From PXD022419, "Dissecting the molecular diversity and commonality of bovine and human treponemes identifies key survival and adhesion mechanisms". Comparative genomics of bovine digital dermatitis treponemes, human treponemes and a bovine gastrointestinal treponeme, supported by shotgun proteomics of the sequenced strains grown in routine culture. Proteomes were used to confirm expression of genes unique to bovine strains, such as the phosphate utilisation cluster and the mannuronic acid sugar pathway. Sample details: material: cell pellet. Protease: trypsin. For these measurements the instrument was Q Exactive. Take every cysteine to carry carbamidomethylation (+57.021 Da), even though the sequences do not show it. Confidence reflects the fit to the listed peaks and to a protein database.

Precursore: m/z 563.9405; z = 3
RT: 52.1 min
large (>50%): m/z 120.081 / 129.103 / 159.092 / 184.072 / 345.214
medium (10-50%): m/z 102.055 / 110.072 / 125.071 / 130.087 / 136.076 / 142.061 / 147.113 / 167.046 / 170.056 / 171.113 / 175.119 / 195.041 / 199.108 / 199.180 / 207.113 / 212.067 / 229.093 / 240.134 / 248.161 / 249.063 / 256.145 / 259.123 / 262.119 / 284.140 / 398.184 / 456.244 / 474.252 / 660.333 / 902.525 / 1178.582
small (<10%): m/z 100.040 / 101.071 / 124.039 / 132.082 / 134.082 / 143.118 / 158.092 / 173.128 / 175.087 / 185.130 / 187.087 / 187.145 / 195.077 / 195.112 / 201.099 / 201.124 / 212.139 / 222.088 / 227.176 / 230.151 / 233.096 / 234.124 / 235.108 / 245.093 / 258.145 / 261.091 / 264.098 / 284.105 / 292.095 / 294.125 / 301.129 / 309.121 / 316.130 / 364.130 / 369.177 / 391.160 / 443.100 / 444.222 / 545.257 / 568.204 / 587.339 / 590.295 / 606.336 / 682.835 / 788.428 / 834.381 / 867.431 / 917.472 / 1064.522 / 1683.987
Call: NNPWNFEKWEPTK - secure
Molecular formula: C79H108N20O22; Calculated monoisotopic mass: 1688.7947 Da; Precursor error: +2.9 ppm; Share of listed intensity explained: 45%; Backbone bonds with an ion: 10 of 12; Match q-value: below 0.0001; Observed mass: 1688.800 Da; Order not shown by the fragments: N5-F6
What each peak is: y1-H2O (129.103), immonium W (159.092), y3 (345.214), immonium F (120.081), y1 (147.113), y1-NH3 (130.087), b2-NH3 (212.067), y9 (1178.582), y5 (660.333), y4-H2O (456.244), immonium E (102.055), y2 (248.161), NPW internal (398.184), b2 (229.093), y4 (474.252), y6 (788.428), NFE internal (391.160), EKW internal (444.222), a2 (201.099), y10 2+ (682.835), b3-NH3 (309.121), y7 (917.472), y2-H2O (230.151)